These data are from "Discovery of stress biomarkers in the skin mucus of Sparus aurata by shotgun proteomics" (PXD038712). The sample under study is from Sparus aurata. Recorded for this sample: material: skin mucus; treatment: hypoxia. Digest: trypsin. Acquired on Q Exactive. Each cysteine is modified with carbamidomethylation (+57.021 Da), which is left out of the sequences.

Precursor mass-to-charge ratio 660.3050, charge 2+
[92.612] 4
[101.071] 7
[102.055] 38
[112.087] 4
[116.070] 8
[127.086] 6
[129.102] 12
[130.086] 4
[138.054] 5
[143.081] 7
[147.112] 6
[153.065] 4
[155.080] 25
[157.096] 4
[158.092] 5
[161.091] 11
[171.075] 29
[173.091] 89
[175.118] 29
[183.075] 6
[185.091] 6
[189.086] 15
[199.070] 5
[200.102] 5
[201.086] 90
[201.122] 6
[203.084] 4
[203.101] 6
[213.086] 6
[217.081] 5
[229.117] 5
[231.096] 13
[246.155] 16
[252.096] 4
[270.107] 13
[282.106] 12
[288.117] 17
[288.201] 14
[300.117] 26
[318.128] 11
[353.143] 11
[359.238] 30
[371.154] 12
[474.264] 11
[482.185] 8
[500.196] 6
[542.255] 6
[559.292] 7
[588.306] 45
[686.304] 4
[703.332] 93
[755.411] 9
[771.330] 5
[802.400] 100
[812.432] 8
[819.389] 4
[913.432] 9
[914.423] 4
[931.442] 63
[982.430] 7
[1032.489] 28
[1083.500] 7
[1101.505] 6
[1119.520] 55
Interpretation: AESTEVDNDLAR
Probability: 99%
Mods: none | Share of listed intensity explained: 81% | Backbone bonds with an ion: 10 of 11 | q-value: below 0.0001 | Protein: Annexin (LOC115592787, A0A671XRZ8) | Species: Sparus aurata | Precursor neutral mass: 1318.595 Da | Residues whose order the peaks leave open: A1-E2
Fragment ions: 102.06 (immonium E); 112.09 (immonium R-NH3); 158.09 (y1-NH3); 161.09 (internal ST-CO); 171.08 (internal ST-H2O); 173.09 (a2); 175.12 (y1); 183.08 (b2-H2O); 189.09 (internal ST); 199.07 (internal ES-H2O); 201.09 (b2); 201.12 (internal EV-CO); 203.10 (internal TE-CO); 213.09 (internal TE-H2O); 217.08 (internal ES); 229.12 (internal EV); 231.10 (internal TE); 246.16 (y2); 270.11 (b3-H2O); 288.12 (b3); 300.12 (internal EST-H2O); 318.13 (internal EST); 359.24 (y3); 371.15 (b4-H2O); 474.26 (y4); 500.20 (b5-H2O); 588.31 (y5); 686.30 (y6-NH3); 703.33 (y6); 802.40 (y7); 913.43 (y8-H2O); 914.42 (y8-NH3); 931.44 (y8); 1032.49 (y9); 1101.51 (y10-H2O); 1119.52 (y10)